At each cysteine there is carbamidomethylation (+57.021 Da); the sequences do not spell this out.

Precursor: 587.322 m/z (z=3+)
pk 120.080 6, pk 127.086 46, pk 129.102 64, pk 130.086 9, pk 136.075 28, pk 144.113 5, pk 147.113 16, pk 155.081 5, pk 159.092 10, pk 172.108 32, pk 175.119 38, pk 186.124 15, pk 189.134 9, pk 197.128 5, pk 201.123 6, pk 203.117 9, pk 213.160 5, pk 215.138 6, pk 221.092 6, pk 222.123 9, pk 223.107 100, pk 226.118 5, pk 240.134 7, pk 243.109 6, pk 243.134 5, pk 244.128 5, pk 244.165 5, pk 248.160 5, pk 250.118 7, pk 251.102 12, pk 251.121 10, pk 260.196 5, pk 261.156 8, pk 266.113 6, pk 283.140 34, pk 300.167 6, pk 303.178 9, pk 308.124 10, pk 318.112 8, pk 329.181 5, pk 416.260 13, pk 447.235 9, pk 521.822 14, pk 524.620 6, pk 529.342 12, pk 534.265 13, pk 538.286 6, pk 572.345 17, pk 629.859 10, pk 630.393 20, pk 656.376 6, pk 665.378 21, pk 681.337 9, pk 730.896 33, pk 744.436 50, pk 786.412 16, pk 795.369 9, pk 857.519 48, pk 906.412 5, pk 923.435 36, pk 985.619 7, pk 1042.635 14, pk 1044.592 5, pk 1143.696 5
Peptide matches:
- (+43.01)-KQMADTGKLNTLLQR (prob. 99%)
Mods: carbamylation on the N-terminus; Formula: C73H130N24O24S; Calculated mass: 1758.9411 Da; Cleavages seen: 14 of 14; Protein match: Heterogeneous nuclear ribonucleoprotein U (HNRNPU, Q00839); Stretches of unproven order: none
Peak labels:
144.11	a1
172.11	b1
175.12	y1
186.12	GK internal
197.13	TL-H2O internal
215.14	TL internal
283.14	b2-NH3
300.17	b2
303.18	y2
318.11	MAD internal
329.18	LNT internal
416.26	y3
521.82	y9 2+
529.34	y4
572.35	y10 2+
629.86	y11 2+
630.39	y5
656.38	y12-H2O 2+
665.38	y12 2+
730.90	y13 2+
744.44	y6
786.41	y14-NH3 2+
857.52	y7
985.62	y8
1042.64	y9

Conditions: Sample origin: Homo sapiens. Sample conditions: clinical group: histologically normal; time: fetal; material: ovary; extract: basic reversed-phase peptide fractionation; method: basic reversed-phase fractionation, LTQ Orbitrap Elite; fraction: 24. Protease for the digest: trypsin. The peptide ions were fragmented by HCD.